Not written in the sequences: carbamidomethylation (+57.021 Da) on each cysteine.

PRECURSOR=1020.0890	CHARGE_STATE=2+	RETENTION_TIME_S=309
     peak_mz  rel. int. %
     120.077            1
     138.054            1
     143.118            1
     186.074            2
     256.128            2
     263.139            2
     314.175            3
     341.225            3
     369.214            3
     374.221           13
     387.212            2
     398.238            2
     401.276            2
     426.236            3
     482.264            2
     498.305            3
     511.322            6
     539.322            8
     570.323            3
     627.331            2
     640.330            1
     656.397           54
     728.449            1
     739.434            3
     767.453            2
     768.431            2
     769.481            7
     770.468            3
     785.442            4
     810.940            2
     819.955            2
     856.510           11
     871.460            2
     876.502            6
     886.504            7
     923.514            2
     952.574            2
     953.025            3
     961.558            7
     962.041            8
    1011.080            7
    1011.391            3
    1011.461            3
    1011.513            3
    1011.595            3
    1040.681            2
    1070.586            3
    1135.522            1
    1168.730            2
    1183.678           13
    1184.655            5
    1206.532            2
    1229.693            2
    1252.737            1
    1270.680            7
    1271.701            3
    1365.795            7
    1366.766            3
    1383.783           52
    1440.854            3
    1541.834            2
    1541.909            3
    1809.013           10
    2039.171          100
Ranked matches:
1) VDVALTGSQKALSLPTGLGIV, probability 99%
PTMs: none; Elemental formula: C91H159N23O29; Calculated monoisotopic mass: 2038.1674 Da; Backbone bonds with an ion: 12 of 20; Observed mass: 2038.163 Da
Annotation: internal PTG 256.128, b3 314.175, internal LPTG 369.214, y4 401.276, internal PTGLG 426.236, internal PTGLGI 539.322, b13-NH3^2 627.331, y7 656.397, y8 769.481, b17-H2O^2 810.940, b17^2 819.955, y9 856.510, b9 871.460, b18^2 876.502, b20-NH3^2 953.025, b20^2 961.558, y20-NH3^2 962.041, precursor-H2O^2 1011.080, precursor-NH3^2 1011.595, b11 1070.586, y12 1168.730, b12 1183.678, b13 1270.680, b14-H2O 1365.795, b14-NH3 1366.766, b14 1383.783, y15 1440.854, y16 1541.909, b19 1809.013, precursor 2039.171

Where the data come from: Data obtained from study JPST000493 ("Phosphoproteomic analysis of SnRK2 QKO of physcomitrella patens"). Sample conditions: organism: Physcomitrella patens. Proteins were subjected to digestion with trypsin. Instrument for these spectra: TripleTOF 5600.